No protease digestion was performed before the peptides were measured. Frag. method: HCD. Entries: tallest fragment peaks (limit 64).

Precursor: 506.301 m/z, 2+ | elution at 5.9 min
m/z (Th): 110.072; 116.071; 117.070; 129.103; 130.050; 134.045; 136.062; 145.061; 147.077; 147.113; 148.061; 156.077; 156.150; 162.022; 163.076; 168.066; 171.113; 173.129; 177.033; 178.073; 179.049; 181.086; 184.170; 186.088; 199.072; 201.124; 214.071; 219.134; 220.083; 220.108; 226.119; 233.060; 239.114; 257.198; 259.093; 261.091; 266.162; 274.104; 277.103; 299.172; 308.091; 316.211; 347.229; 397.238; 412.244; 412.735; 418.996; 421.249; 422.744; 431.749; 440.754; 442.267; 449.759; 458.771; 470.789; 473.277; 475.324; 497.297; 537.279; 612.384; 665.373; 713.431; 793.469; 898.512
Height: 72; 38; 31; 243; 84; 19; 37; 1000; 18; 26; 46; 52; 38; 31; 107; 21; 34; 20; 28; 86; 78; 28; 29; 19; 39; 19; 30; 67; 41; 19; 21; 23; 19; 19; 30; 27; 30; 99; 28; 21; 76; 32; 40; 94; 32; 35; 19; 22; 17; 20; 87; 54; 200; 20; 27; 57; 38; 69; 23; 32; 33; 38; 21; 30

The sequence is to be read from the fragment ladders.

The precursor ion (m/z 506.301, charge 2+) has a neutral mass of 1010.587 Da.

y series, read from the C-terminus, beginning at water plus a proton (19.018):
y2 219.134: +200.116 = a gap, perhaps L/I + S, or T + V
y3 347.229: +128.095 = K
y4 475.324: +128.095 = K
y5 612.384: +137.060 = H
y6 713.431: +101.047 = T
y8 898.512: +185.081 = a gap, perhaps A + N, or G + Q
The whole peptide (MH+) lies 113.08 above the last y ion, matching L/I

The b series goes from the N-terminus, and its starting value is a proton (1.007):
b2 171.113: +170.106 = a gap, perhaps A + V, or G + L/I
b3 299.172: +128.059 = Q
b5 537.279: +238.107 = a gap, perhaps H + T
b6 665.373: +128.094 = K
b7 793.469: +128.096 = K
MH+ - H2O - last b ion: 200.12 = a gap, perhaps L/I + S, or T + V

Joining the ladders at b 171.113 and y 898.512: 57.02 = G

The steps fix LGQTHKK(200.116 Da), where a mass stands for residues that they leave open. Mass does not tell L from I, so L stands for either.

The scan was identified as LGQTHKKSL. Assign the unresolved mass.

Gap 200.116 -> SL (200.116)
The peptide's calculated mass is 1010.587 Da.

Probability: 99%
Interpreted peaks: 219.134 y2 | 347.229 y3 | 475.324 y4 | 612.384 y5 | 713.431 y6 | 421.249 y7^2 | 898.512 y8 | 449.759 y8^2 | 171.113 b2 | 299.172 b3 | 537.279 b5 | 665.373 b6 | 793.469 b7 | 397.238 b7^2 | 440.754 b8^2 | 201.124 y2-18 | 412.244 y7-18^2 | 412.735 y7-17^2 | 431.749 b8-18^2 | 497.297 precursor-18^2 | 110.072 Imm-H